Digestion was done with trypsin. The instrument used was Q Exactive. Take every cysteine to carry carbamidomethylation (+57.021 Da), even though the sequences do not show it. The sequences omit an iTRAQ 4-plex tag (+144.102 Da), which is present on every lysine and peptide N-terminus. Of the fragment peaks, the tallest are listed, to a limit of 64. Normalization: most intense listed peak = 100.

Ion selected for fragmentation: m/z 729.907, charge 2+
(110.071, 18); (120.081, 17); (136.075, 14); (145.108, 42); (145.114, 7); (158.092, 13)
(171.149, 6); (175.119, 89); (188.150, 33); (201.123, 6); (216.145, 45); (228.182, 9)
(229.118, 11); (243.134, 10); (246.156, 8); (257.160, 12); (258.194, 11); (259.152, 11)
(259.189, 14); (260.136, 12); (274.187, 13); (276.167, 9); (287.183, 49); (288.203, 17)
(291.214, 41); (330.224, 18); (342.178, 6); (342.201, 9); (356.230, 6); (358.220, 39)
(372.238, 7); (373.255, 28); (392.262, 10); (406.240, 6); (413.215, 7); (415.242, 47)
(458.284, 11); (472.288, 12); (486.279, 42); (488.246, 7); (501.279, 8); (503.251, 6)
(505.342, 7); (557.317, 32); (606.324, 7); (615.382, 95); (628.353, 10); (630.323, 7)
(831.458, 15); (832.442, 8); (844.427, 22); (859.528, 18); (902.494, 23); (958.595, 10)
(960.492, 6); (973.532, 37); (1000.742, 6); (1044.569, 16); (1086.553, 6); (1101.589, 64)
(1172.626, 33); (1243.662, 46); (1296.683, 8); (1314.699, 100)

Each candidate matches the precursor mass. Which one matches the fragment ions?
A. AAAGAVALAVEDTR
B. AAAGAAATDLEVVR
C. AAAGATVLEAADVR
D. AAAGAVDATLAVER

B fits best. b and y ions matched to peaks: 12 for A, 20 for B, 12 for C and 11 for D.

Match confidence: 99%
Fragment matches: 615.382: y(5), 175.119: y(1), 1101.589: y(11), 287.183: b(2), 415.242: b(4), 1243.662: y(13), 216.145: b(1), 145.108: tag ion, 486.279: b(5), 358.220: b(3), 973.532: y(9), 1172.626: y(12), 188.150: a(1), 557.317: b(6), 373.255: y(3), 902.494: y(8), 844.427: b(9), 330.224: a(3), 1044.569: y(10), 831.458: y(7), 259.189: a(2), 158.092: y(1)-NH3, 274.187: y(2), 257.160: y(2)-NH3, 458.284: a(5), 229.118: internal DL, 628.353: b(7), 243.134: internal LE, 342.201: internal LEV, 201.123: internal DL-CO, 356.230: y(3)-NH3, 1086.553: b(11)